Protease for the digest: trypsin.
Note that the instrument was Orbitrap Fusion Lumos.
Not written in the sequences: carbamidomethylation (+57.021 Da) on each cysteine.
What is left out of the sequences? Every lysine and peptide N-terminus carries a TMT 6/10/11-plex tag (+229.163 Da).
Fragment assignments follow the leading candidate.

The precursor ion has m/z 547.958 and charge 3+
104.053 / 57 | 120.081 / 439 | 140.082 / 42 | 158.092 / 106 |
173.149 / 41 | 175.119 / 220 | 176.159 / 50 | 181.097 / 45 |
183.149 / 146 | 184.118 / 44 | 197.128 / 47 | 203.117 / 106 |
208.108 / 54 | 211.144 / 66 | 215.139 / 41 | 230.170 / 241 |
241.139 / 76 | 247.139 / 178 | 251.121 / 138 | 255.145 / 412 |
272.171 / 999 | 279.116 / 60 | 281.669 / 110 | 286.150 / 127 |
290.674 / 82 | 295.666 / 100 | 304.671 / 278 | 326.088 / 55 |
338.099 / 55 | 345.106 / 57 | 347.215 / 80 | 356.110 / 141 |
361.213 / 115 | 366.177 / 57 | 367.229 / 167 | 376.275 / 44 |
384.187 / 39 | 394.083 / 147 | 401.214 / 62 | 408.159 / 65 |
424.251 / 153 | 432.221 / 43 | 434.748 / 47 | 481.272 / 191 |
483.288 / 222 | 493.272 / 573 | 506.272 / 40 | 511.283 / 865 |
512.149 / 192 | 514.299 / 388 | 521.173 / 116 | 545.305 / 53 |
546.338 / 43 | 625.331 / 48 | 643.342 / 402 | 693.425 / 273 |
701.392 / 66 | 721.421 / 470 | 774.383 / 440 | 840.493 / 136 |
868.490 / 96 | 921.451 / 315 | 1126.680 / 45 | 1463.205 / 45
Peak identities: y1 175.119, y2 272.171, y3 401.214, y4 514.299, y5 643.342, y6 774.383, y7 921.451, b1 367.229, b1++ 184.118, b2 424.251, b3 511.283, b4++ 304.671, b5 721.421, b5++ 361.213, b6 868.490, b6++ 434.748, y1-NH3 158.092, y2-NH3 255.145, y3-NH3 384.187, y5-H2O 625.331, b3-H2O 493.272, b3-H2O++ 247.139, b4-H2O++ 295.666, a3 483.288, a5 693.425, a6 840.493, int. PL-CO 183.149, int. PL 211.144, int. FM-CO 251.121, int. FM 279.116, int. FME 408.159, M immonium 104.053, F immonium 120.081, intact tag 230.170
Rank 1: HGSPLFMEIEPR (0.99)
PTMs: only the fixed ones
Calculated monoisotopic mass: 1640.8548 Da
Bond coverage: 11 of 11
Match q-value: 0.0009
Observed mass: 1640.852 Da
Residues the ladder does not order: none